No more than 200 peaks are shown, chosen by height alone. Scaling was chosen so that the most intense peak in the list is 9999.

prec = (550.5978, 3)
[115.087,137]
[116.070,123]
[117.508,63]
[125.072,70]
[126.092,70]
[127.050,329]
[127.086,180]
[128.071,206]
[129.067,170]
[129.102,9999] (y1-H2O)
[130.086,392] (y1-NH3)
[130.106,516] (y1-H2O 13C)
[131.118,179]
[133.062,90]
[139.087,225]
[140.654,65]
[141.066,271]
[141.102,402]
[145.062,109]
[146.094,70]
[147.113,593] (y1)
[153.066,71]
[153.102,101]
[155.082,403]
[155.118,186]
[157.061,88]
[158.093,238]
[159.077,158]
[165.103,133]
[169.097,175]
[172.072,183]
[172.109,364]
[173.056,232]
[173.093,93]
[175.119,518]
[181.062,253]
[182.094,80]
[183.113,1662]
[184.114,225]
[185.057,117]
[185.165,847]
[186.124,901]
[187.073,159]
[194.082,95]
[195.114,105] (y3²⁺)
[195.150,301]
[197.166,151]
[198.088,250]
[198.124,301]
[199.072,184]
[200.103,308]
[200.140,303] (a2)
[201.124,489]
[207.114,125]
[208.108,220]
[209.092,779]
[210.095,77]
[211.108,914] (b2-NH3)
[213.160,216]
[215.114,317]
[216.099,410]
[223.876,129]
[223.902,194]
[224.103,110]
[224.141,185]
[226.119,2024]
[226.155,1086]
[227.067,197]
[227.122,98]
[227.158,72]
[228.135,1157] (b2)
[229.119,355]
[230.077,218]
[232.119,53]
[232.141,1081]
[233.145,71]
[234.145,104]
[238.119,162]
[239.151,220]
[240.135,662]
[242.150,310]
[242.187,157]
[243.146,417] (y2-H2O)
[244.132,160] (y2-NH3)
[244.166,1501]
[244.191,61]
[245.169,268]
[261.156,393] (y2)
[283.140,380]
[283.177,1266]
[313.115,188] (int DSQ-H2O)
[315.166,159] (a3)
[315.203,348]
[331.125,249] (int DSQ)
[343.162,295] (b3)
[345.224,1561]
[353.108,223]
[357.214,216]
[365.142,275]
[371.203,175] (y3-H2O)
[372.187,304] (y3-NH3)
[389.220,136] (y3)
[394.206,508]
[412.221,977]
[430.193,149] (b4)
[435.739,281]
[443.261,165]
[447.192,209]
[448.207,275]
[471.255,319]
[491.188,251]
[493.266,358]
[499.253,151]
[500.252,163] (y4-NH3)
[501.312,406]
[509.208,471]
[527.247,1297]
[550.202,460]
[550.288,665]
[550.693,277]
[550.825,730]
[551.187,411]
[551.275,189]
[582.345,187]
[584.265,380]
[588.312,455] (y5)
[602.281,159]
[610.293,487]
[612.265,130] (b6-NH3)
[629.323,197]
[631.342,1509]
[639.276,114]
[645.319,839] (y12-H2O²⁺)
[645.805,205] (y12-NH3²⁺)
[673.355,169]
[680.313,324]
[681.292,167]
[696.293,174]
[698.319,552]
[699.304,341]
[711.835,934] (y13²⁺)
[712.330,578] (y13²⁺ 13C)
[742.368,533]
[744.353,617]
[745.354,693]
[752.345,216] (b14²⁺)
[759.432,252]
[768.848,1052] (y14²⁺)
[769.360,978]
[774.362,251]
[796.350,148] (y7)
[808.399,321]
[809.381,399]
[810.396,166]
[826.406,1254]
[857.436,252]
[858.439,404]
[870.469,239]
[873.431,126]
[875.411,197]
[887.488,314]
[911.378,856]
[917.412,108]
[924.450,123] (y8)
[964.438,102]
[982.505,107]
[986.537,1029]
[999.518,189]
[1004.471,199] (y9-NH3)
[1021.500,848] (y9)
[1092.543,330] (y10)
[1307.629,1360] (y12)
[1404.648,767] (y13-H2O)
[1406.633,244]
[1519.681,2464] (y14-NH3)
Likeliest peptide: LNDSQAPKADAQQNK, carrying a sodium ion in place of a proton (+21.982 Da) at an undetermined site
Confidence: probable, 90%
Source protein: Immunoglobulin G-binding protein A (spa, P38507) | Species: Staphylococcus aureus | Observed mass: 1648.772 Da

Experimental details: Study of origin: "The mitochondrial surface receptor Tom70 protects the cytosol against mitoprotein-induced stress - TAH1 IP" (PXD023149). Biological source: Saccharomyces cerevisiae. Recorded for this sample: material: cell lysate; extract: GFP-Trap immunoprecipitate. Protein cleavage by trypsin. Acquisition was done on Q Exactive HF. Multiply charged fragments may be listed at their singly charged m/z, since the data were charge-deconvoluted.